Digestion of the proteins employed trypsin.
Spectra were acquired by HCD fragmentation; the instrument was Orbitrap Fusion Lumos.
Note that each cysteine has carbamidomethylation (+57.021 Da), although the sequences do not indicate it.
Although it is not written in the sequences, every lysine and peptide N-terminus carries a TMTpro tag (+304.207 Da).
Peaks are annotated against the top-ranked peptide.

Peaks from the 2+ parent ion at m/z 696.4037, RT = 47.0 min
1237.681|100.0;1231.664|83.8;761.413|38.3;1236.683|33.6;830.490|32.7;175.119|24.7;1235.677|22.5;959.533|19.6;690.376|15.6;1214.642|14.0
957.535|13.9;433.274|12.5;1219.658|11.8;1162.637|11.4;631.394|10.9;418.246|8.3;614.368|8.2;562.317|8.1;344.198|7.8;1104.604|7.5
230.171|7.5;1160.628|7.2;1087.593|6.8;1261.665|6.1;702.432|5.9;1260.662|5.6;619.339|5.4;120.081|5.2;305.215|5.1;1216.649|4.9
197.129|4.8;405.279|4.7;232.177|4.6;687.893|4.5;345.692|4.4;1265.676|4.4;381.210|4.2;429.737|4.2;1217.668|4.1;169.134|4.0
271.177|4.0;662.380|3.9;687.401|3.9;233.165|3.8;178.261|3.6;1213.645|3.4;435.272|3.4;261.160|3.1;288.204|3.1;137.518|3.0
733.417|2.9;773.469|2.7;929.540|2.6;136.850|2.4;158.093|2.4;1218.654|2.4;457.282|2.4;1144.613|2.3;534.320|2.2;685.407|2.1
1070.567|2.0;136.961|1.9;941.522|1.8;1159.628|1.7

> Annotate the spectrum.
y_1 +R (175.119) | y_2 +I (288.204) | y_3 +F (435.272) | y_5 +PV (631.394) | y_6 +A (702.432) | y_7 +A (773.469) | y_8 +G (830.490) | y_9 +E (959.533) | b_1 +Q (433.274) | b_2 +E (562.317) | b_3 +G (619.339) | b_4 +A (690.376) | b_5 +A (761.413) | b_7 +PV (957.535) | b_8 +F (1104.604) | y_1-NH3 (158.093) | y_2-NH3 (271.177) | y_3-NH3 (418.246) | y_5-NH3 (614.368) | y_6-NH3 (685.407) | y_9-H2O (941.522) | a_1 (405.279) | a_2 (534.320) | a_4 (662.380) | a_5 (733.417) | a_7 (929.540) | parent-H2O²⁺ (687.401) | parent-NH3²⁺ (687.893) | int. PV-CO (169.134) | int. PV (197.129) | int. FI-CO (233.165) | int. FI (261.160) | int. PVF (344.198) | int. PVFI (457.282) | immonium F (120.081) | tag ion (305.215)

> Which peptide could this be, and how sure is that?
QEGAAPVFIR
Confidence: firm, 99%
Could also be: none

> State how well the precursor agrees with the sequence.
The error is +2.5 ppm relative to the theoretical m/z of 696.4019.

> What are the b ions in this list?
b1, b2, b3, b4, b5, b7 and b8.